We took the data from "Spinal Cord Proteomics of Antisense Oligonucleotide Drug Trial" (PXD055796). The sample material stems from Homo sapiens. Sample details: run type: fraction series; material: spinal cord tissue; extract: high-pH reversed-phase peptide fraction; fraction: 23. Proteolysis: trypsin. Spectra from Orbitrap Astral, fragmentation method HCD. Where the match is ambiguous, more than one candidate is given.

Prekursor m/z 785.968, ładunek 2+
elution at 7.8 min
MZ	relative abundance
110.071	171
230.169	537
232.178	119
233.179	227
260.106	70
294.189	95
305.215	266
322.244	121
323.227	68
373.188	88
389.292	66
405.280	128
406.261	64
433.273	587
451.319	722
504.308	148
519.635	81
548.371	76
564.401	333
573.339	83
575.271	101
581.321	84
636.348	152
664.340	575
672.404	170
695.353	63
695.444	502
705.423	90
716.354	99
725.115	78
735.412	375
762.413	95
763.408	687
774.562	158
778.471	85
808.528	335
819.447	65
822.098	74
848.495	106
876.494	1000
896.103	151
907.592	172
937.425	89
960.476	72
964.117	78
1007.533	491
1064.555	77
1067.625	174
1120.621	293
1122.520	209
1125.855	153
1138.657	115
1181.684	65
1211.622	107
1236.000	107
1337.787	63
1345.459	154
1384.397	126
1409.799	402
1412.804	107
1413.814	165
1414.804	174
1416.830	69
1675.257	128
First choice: (tmtpro)-QAC(cam)VLMIK(tmtpro) (firm)
Formula: C57[13C]14H125N13[15N]4O17S2; Monoisotopic mass: 1569.9232 Da; Bond coverage: 7 of 7; Measured neutral mass: 1569.921 Da
Peak annotations: [(260.106, "int(C(cam)V)"), (305.215, "intact tag"), (373.188, "int(C(cam)VL)"), (405.280, "a1"), (433.273, "b1"), (451.319, "y1"), (504.308, "b2"), (564.401, "y2"), (636.348, "a3"), (664.340, "b3"), (695.444, "y3"), (735.412, "a4"), (763.408, "b4"), (808.528, "y4"), (848.495, "a5"), (876.494, "b5"), (907.592, "y5"), (1007.533, "b6"), (1067.625, "y6"), (1120.621, "b7"), (1138.657, "y7")]